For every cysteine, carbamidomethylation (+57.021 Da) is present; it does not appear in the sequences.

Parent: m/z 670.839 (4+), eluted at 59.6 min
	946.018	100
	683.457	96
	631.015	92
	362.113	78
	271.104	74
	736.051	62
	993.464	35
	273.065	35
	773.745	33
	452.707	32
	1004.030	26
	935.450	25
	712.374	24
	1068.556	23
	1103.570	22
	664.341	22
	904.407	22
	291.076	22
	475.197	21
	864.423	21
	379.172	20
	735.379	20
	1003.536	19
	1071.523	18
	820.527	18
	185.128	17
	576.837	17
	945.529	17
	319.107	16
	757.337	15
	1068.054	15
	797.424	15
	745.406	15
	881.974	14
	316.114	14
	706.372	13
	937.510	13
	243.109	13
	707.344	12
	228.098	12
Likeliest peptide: [Carbamyl]-SCALAEDPQELRDGFQHPARLVK
Certainty: 0.90
Chemical formula: C114H182N36O37S | From protein: Cell division cycle and apoptosis regulator protein 1 (CCAR1, Q8IX12) | Location: 464-486 | Taxon: Homo sapiens
Ions assigned: [(185.128, "internal AL"), (273.065, "b2-18"), (291.076, "b2"), (316.114, "internal AED"), (362.113, "b3"), (475.197, "b4"), (576.837, "y10^2"), (631.015, "y16^3"), (683.457, "y6"), (712.374, "y18^3"), (736.051, "y19^3"), (773.745, "y20^3"), (797.424, "y21^3"), (937.510, "y16-17^2"), (946.018, "y16^2"), (1003.536, "y17^2"), (1004.030, "y17^2 13C"), (1068.054, "y18^2"), (1068.556, "y18^2 13C"), (1103.570, "y19^2")]

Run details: Organism(s): Homo sapiens. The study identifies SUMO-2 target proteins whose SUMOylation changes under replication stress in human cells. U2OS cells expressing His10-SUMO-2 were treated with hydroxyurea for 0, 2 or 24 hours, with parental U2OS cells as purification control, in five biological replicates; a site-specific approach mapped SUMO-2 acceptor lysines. The sample: strain: U2OS; treatment: hydroxyurea; time: 24 h; extract: His10-SUMO-2 conjugate purification (denaturing). The proteins were cleaved with trypsin. Fragmentation method: HCD.